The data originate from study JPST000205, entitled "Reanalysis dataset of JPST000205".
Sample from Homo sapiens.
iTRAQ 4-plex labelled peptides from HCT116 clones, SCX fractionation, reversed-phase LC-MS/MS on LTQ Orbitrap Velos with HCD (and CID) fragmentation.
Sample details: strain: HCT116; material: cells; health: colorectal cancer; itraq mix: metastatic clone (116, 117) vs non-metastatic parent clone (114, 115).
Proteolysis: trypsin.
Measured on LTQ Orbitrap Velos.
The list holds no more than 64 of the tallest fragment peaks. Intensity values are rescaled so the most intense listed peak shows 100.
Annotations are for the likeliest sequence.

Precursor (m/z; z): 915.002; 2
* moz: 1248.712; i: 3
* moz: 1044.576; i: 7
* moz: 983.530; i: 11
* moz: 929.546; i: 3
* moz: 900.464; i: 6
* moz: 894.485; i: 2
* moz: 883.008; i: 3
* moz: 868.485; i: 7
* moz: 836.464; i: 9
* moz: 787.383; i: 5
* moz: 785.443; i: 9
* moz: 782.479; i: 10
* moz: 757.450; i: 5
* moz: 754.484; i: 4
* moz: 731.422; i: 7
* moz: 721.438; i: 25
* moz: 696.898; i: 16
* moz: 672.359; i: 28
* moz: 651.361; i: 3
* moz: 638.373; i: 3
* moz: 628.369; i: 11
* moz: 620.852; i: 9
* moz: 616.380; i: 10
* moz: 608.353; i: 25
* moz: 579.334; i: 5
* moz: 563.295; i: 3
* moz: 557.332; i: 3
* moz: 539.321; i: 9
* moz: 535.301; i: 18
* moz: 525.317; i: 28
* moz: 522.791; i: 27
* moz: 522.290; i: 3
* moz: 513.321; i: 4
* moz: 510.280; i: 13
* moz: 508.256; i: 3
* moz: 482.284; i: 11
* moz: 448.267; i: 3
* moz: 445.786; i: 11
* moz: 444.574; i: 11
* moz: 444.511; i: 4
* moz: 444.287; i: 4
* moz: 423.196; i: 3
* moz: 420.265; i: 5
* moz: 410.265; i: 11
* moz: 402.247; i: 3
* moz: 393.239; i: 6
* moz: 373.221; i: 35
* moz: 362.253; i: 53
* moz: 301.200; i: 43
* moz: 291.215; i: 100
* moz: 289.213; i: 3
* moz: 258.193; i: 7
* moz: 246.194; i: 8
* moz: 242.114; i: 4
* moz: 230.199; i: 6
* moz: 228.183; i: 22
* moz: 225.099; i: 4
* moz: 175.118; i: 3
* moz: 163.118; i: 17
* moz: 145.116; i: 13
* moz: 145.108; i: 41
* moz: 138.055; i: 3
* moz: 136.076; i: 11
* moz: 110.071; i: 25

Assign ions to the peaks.
291.22: y1; 362.25: y2; 525.32: y3; 672.36: y4; 785.44: y5; 900.46: y6; 258.19: b1; 373.22: b2; 510.28: b3; 782.48: b4; 929.55: b5; 1044.58: b6; 522.79: b6++; 579.33: b7++; 608.35: y4-CH4SO; 721.44: y5-CH4SO; 836.46: y6-CH4SO; 983.53: y7-CH4SO; 651.36: y8-H2O++; 230.20: a1; 482.28: a3; 754.48: a4; 883.01: parent-CH4SO++; 410.27: internal HK(+144.10); 535.30: internal K(+144.10)FD; 557.33: internal HK(+144.10)F; 110.07: H immonium; 136.08: Y immonium

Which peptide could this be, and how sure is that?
{"(+144.10)-LDHK(+144.10)FDLM(+15.99)YAK(+144.10)": "almost certain"}

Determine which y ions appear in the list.
y1, y2, y3, y4, y5 and y6.

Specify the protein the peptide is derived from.
Tubulin alpha chain-like 3 (TUBAL3, A6NHL2), residues 398 to 408; the same sequence is also encoded elsewhere (other genes: 6).

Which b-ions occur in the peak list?
b1, b2, b3, b4, b5, b6 and b7.

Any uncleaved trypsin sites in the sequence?
1 left uncut: after K4.